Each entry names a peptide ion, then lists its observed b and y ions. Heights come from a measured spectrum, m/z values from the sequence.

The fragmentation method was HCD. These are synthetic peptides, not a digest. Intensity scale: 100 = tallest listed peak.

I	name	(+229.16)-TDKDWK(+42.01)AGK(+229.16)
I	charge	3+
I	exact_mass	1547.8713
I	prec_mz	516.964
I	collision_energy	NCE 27
m/z,相対強度,帰属
252.671,1,y3 2+
337.724,16,y4 2+
345.187,2,b4 2+
376.276,9,y1
430.763,7,y5 2+
433.297,52,y2
488.277,1,y6 2+
504.334,100,y3
523.279,27,b6 2+
558.798,9,b7 2+
574.340,6,b3
587.309,1,b8 2+
674.440,25,y4
689.367,16,b4
875.446,10,b5

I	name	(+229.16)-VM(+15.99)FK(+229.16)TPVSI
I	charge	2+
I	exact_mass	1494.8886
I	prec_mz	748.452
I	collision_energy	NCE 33
m/z,相対強度,帰属
219.134,8,y2
318.202,1,y3
329.239,71,b1
415.255,19,y4
476.274,10,b2
490.804,19,b4 2+
516.303,5,y5
541.328,56,b5 2+
589.854,2,b6 2+
623.342,4,b3
639.388,100,b7 2+
682.904,39,b8 2+
873.561,6,y6
980.600,2,b4
1020.629,7,y7
1081.648,3,b5
1167.665,5,y8
1277.769,9,b7

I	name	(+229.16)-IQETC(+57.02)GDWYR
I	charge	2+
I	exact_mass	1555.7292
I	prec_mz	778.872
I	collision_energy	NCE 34
m/z,相対強度,帰属
175.119,35,y1
338.182,6,y2
343.254,33,b1
471.313,19,b2
524.262,98,y3
600.355,22,b3
696.310,3,y5
701.403,12,b4
856.341,3,y6
861.434,4,b5
957.388,21,y7
1033.482,100,b7
1086.431,14,y8
1214.490,35,y9
1219.562,20,b8
1382.625,13,b9

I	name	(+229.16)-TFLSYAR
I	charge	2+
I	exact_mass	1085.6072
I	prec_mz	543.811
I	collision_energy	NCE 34
m/z,相対強度,帰属
175.119,100,y1
246.156,5,y2
331.218,24,b1
409.219,4,y3
478.286,21,b2
496.251,11,y4
591.370,27,b3
609.336,11,y5
678.402,55,b4
756.404,24,y6
841.466,34,b5
912.503,27,b6

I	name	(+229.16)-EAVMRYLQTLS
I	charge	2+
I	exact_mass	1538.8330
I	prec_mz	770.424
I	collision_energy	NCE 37
m/z,相対強度,帰属
219.134,13,y2
320.182,4,y3
359.213,69,b1
408.734,46,b5 2+
430.250,43,b2
448.240,5,y4
490.265,14,b6 2+
529.318,75,b3
546.807,21,b7 2+
610.837,87,b8 2+
660.359,23,b4
661.360,100,b9 2+
717.902,65,b10 2+
816.460,8,b5
880.489,5,y7
1011.529,12,y8
1092.607,7,b7
1110.598,13,y9
1181.635,34,y10
1220.666,10,b8
1321.714,5,b9

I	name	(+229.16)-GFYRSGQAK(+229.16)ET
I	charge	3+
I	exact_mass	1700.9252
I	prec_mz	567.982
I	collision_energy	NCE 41
m/z,相対強度,帰属
120.066,21,y1
287.192,28,b1
377.216,40,b4 2+
434.260,100,b2
449.243,19,b6 2+
553.312,24,y8 2+
597.323,59,b3
606.366,34,y3
634.843,28,y9 2+
677.403,55,y4
708.378,22,y10 2+
862.483,21,y6
949.515,28,y7
1096.574,29,b8